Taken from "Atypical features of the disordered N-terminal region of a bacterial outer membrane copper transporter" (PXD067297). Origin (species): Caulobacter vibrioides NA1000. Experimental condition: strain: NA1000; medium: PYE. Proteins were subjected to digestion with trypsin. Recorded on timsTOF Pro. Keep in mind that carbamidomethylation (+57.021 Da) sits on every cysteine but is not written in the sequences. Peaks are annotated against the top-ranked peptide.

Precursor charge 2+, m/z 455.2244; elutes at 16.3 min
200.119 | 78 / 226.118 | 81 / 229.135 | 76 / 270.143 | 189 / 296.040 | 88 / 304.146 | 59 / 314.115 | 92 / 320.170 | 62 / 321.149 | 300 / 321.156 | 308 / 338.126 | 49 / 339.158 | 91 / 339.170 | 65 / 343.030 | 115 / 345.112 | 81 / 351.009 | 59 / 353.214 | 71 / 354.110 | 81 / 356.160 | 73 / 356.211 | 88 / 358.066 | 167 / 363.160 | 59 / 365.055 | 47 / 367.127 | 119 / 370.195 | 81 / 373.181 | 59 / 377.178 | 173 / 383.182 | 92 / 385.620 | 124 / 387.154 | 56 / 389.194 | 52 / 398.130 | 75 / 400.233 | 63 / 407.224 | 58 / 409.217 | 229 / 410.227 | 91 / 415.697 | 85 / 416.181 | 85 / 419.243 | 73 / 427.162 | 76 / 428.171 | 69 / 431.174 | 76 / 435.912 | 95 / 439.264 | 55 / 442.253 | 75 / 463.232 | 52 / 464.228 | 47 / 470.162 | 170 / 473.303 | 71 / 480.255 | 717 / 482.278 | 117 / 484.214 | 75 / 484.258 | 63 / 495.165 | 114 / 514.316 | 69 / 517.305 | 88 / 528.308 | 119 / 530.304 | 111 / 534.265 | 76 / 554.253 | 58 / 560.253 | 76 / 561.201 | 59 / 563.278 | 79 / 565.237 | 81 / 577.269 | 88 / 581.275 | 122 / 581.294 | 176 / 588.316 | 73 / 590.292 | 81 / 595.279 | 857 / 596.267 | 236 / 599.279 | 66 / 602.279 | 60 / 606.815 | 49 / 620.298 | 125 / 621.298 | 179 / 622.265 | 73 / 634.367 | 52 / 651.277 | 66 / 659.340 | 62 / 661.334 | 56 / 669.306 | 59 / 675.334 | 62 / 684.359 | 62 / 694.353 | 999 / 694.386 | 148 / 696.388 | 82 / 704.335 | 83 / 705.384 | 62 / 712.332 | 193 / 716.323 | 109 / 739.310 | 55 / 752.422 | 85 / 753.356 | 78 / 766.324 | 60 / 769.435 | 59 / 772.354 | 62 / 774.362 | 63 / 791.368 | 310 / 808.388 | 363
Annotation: y3 409.217, y4 480.255, y5 595.279, y6 694.353, y7 808.388, y2-H2O 320.170, y2-NH3 321.156, y4-NH3 463.232, y5-H2O 577.269, y6-NH3(2+) 339.170, y7-NH3 791.368, b6-H2O 554.253
Match: TNVDAAYR (0.98)
Chemical formula: C38H60N12O14
Share of listed intensity explained: 34%
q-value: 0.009
Protein: Beta-lactamase family protein (CCNA_03294, A0A0H3CB89)
Location: 146-153
Neutral mass: 908.434 Da
Order not fixed by the main ion series: A6-R8